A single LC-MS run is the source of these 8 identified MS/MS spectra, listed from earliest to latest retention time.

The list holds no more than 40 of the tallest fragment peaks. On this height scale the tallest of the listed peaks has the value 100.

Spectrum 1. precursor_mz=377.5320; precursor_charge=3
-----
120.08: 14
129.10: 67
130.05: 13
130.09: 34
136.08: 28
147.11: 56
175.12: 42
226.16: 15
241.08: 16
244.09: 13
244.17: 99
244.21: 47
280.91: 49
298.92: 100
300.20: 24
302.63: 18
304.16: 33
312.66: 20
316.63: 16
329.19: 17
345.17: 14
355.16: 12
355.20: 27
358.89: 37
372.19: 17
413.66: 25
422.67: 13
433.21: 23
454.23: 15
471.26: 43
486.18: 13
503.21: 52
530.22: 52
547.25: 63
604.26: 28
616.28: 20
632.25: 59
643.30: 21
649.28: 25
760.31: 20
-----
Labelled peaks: y4 = 547.25, y4-NH3 = 530.22, b4 = 471.26, y1 = 175.12, y2 = 304.16, y3 = 433.21, y5-NH3 = 643.30, b3 = 372.19, b4-NH3 = 454.23, b3-NH3 = 355.16
Suggested sequence: KNEVLNEER, 99%
Mods: none
Formula: C46H79N15O18
Precursor mass error: +1.3 ppm
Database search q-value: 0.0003

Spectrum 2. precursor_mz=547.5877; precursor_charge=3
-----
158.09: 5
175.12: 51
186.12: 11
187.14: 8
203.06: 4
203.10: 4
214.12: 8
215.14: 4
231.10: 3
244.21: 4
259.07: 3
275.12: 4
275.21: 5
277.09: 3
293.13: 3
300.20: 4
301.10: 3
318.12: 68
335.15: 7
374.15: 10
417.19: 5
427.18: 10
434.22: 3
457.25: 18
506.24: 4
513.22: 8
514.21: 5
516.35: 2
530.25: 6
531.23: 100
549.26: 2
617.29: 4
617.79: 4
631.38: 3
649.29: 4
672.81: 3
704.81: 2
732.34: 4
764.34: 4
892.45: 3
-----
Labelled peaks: a2 = 187.14, y2 = 275.21, y12 2+ = 764.34, y10-CH4SO 2+ iso1 = 617.79, y10 2+ = 649.29, y10-CH4SO 2+ = 617.29, b2 = 215.14, y12-CH4SO 2+ = 732.34, y5 = 631.38, y7 = 892.45, y11-H2O 2+ = 704.81, y4 = 516.35
Suggested sequence: ITEM[Oxidation]EENM[Oxidation]DQLKK, 90%
Mods: oxidation on M4 and oxidation on M8
Formula: C66H113N17O27S2
Precursor mass error: -1.3 ppm
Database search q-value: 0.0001

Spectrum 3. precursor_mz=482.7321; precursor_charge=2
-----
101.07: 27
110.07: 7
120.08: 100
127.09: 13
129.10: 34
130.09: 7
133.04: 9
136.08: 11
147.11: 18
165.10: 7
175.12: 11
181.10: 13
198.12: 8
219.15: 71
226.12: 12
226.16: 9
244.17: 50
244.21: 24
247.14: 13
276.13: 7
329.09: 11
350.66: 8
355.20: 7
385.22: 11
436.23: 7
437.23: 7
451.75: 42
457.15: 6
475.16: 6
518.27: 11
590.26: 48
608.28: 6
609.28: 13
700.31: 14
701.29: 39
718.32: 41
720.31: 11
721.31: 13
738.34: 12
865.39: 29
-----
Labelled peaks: immonium F = 120.08, a2 = 219.15, y2 = 244.17, y5 = 590.26, y6 = 718.32, y6-NH3 = 701.29, y1-H2O = 129.10, y7 = 865.39, immonium Q = 101.07, y1 = 147.11, y6-H2O = 700.31, b2 = 247.14, immonium C(cam) = 133.04, y2-H2O = 226.16, y6-H2O 2+ = 350.66, y1-NH3 = 130.09, y3-H2O = 355.20, int. FQ = 276.13, int. QGC[Carbamidomethyl]E = 475.16
Suggested sequence: VFQGC[Carbamidomethyl]EPK, 99%
Mods: carbamidomethylation on C5
Formula: C42H65N11O13S
Precursor mass error: +1.3 ppm
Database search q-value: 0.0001

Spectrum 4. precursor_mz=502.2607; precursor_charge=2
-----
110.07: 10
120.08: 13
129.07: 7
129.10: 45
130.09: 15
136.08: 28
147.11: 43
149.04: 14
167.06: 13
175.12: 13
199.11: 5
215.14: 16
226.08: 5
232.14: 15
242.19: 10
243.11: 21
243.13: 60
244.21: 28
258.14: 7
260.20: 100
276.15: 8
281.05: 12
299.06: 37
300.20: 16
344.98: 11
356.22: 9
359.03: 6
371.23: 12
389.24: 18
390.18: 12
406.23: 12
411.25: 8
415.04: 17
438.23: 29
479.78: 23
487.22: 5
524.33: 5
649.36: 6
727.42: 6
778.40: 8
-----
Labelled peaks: y1-H2O = 129.10, y1 = 147.11, y7 2+ = 438.23, y3 = 389.24, y1-NH3 = 130.09, y7-CH4SO 2+ = 406.23, y3-H2O = 371.23, int. ILE = 356.22, y2 = 276.15, y6 = 778.40, b2 = 129.07, y2-H2O = 258.14, y5 = 649.36, int. PEM[Oxidation]I = 487.22
Suggested sequence: GAPEM[Oxidation]ILEK, 99%
Mods: oxidation on M5
Formula: C43H74N10O15S
Precursor mass error: +1.3 ppm
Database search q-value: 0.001

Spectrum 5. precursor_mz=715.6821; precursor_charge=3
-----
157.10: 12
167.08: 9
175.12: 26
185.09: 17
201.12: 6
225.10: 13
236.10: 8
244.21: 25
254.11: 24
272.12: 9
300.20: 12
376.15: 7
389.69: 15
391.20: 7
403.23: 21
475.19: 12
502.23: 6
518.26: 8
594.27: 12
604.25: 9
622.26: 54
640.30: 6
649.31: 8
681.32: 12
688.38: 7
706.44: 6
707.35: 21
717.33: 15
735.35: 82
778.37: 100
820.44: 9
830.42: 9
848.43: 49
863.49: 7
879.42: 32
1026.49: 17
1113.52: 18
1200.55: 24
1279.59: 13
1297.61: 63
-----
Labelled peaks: y6 = 778.37, b6 = 735.35, y11 = 1297.61, b5 = 622.26, b7 = 848.43, y7 = 879.42, y1 = 175.12, y10 = 1200.55, int. PSS-H2O = 254.11, a6 = 707.35, y3 = 403.23, y9 = 1113.52, int. PS = 185.09, y8 = 1026.49, y6 2+ = 389.69, b6-H2O = 717.33, b2 = 225.10, y11-H2O = 1279.59, int. PS-CO = 157.10, b4 = 475.19, y5 = 681.32, a5 = 594.27, a7 = 820.44, int. PS-H2O = 167.08, int. PSS = 272.12, b5-H2O = 604.25, b7-H2O = 830.42, y11 2+ = 649.31, y4 = 518.26, int. PYD = 376.15, y11-H2O 2+ = 640.30
Suggested sequence: HSSYFIIPSSFTPYDIDR, 99%
Mods: none
Formula: C100H141N23O30
Precursor mass error: +1.4 ppm
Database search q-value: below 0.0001

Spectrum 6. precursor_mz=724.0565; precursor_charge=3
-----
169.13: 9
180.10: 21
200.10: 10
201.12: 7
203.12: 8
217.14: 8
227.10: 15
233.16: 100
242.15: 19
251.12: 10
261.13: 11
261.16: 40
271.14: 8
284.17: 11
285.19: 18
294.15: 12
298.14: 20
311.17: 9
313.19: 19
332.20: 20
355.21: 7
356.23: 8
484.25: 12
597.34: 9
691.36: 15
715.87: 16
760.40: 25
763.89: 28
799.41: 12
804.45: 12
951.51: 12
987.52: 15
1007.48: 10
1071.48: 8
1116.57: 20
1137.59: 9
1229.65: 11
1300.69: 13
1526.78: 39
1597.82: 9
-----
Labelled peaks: a2 = 233.16, b2 = 261.16, y13 = 1526.78, y13 2+ = 763.89, y6 = 760.40, b3 = 332.20, y9 = 1116.57, int. APE = 298.14, int. AGI = 242.15, int. IAAG = 313.19, int. PE = 227.10, y8 = 987.52, y11 = 1300.69, y4 = 484.25, y14 2+ = 799.41, y10 = 1229.65, y2 = 284.17, int. AAG = 200.10, y5 = 597.34, y14 = 1597.82, y3 = 355.21
Suggested sequence: FIAAGIAPEALENIYIEAHK, 99%
Mods: none
Formula: C101H156N24O29
Precursor mass error: +0.3 ppm
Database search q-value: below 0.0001

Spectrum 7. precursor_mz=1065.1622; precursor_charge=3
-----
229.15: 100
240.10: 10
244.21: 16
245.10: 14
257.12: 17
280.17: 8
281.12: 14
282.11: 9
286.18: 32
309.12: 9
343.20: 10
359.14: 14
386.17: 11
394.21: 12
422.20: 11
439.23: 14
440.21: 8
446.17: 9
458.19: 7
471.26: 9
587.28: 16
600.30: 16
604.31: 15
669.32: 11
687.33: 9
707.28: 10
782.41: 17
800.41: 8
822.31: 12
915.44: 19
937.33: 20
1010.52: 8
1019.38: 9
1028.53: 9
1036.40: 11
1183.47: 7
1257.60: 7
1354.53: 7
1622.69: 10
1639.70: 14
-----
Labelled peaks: y2 = 229.15, y3 = 286.18, b8 = 915.44, b7-H2O = 782.41, int. QQ = 257.12, y6-NH3 = 587.28, b5 = 600.30, y6 = 604.31, y15 = 1639.70, int. PM[Oxidation] = 245.10, int. PM[Oxidation]N = 359.14, int. QQE = 386.17, b6-H2O = 669.32, b3 = 343.20, y15-NH3 = 1622.69, int. PM[Oxidation]NSFN = 707.28, int. PM[Oxidation]NS = 446.17, b9 = 1028.53, b6 = 687.33, b4 = 471.26, y5-NH3 = 440.21, b7 = 800.41, b9-H2O = 1010.52, b11 = 1257.60, int. DIND = 458.19
Suggested sequence: TIQQESIDINDPSIPM[Oxidation]NSFNDDVFGNGPI, 90%
Mods: oxidation on M16
Formula: C137H209N35O51S
Precursor mass error: +2.8 ppm
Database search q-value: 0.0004

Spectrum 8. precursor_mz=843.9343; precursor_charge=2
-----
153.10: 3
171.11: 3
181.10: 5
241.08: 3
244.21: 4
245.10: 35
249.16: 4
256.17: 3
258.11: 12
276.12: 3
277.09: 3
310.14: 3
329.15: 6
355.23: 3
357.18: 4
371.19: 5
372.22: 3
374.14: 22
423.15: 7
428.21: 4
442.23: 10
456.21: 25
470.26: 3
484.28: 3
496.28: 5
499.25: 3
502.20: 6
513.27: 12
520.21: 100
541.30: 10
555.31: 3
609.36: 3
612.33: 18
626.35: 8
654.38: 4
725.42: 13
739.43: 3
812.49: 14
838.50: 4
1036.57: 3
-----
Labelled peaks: y4 = 520.21, int. PM[Oxidation] = 245.10, y4-CH4SO = 456.21, int. PM[Oxidation]E = 374.14, b7 = 612.33, b8 = 725.42, y2-H2O = 258.11, b6 = 541.30, y3 = 423.15, int. AADA = 329.15, y4-H2O = 502.20, int. ADAL = 371.19, b5 = 428.21, b4 = 357.18, b9 = 838.50, int. M[Oxidation]E = 277.09, b2-H2O = 153.10, b2 = 171.11, y2 = 276.12, int. ALA = 256.17, b11-H2O = 1036.57
Suggested sequence: VAADALAILDTIPM[Oxidation]EQ, 99%
Mods: oxidation on M14
Formula: C73H123N17O26S
Precursor mass error: -0.3 ppm
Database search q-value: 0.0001

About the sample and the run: The sample derives from Entamoeba histolytica HM-1:IMSS. The study asks which proteins bind the Rho small GTPase EhRacM, a negative regulator of macropinocytosis in Entamoeba histolytica. HA-tagged EhRacM and an empty HA vector (mock) were expressed in trophozoites, crosslinked, and immunoprecipitated with anti-HA. Three independent co-IP pairs were analysed by shotgun proteomics. The sample: strain: HM-1:IMSS; material: trophozoites; genotype: empty vector (pEhEx-HA mock); treatment: DSP crosslinking; medium: BIS medium; extract: anti-HA co-immunoprecipitation eluate. Digestion: trypsin. Data acquired on Orbitrap Fusion Lumos.